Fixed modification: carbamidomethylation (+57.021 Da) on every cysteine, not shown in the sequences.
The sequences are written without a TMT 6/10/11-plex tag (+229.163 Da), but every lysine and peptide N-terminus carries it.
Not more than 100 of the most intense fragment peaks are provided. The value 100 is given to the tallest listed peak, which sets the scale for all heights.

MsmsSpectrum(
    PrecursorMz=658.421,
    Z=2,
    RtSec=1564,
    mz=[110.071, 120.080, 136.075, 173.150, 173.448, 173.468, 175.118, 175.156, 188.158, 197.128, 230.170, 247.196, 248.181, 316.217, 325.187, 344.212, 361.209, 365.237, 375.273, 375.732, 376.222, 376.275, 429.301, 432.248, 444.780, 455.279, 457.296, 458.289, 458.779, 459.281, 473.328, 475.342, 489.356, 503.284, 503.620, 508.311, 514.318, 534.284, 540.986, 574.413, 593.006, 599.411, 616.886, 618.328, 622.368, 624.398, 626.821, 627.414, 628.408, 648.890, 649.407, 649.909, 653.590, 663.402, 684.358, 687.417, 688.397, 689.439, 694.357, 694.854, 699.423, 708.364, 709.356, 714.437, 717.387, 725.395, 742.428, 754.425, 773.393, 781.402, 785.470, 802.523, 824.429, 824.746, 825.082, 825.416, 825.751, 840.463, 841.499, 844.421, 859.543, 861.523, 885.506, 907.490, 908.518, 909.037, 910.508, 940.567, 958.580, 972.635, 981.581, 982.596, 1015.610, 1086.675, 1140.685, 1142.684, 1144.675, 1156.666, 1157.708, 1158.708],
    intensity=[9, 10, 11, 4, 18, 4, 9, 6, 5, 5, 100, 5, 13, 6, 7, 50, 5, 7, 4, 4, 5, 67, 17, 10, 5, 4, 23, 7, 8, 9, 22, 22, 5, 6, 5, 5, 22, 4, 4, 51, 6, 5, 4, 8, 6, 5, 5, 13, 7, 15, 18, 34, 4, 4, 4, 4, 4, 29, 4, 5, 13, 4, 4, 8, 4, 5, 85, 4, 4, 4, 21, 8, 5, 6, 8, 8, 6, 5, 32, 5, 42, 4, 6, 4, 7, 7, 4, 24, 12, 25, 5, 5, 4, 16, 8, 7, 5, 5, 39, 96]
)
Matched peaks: {"376.28": "y1", "475.34": "y2", "574.41": "y3", "689.44": "y4", "802.52": "y5", "859.54": "y6", "972.64": "y7", "344.21": "b1", "457.30": "b2", "514.32": "b3", "742.43": "b5", "841.50": "b6", "940.57": "b7", "316.22": "a1", "429.30": "a2", "714.44": "a5", "649.91": "precursor-NH3 2+", "230.17": "whole tag"}
Peptide call: NLGLN[Deamidated]VVK
Reliability: secure
Also possible: none in contention
Chemical formula: C54[13C]8H108N12[15N]2O16
Cleavages seen: 7 of 7
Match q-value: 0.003
Neutral mass: 1314.827 Da
Order not shown by the fragments: none

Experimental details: Species sampled: Arabidopsis thaliana. Sample conditions: material: seedling. Proteins were subjected to digestion with trypsin. MS2 spectra: HCD, acquired on Q Exactive.